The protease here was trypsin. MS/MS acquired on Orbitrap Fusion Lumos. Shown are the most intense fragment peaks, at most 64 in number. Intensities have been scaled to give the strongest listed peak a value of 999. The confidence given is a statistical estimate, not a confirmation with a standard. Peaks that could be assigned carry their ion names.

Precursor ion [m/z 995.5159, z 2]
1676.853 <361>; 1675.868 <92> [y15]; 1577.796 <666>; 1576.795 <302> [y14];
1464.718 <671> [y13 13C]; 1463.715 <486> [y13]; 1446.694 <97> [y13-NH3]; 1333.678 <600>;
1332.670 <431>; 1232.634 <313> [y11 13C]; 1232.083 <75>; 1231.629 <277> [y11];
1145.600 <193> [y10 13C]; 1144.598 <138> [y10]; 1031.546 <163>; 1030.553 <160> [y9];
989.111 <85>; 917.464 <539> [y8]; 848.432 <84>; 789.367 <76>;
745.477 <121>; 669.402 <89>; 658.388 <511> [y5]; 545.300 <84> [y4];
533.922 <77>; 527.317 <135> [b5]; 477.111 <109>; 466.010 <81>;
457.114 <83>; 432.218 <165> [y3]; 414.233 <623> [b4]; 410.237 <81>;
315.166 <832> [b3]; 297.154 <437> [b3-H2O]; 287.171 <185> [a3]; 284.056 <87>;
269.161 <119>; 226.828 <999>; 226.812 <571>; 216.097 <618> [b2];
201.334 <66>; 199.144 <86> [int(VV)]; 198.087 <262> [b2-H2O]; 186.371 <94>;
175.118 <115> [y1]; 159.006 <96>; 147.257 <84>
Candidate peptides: {"NTVVIMTSNLGSDLIQER": "99%"}
Modifications: none
Molecular formula: C83H144N24O30S
Calculated monoisotopic mass: 1989.0201 Da
Explained intensity: 58%
Bond coverage: 12 of 17
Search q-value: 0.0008
Precursor neutral mass: 1989.017 Da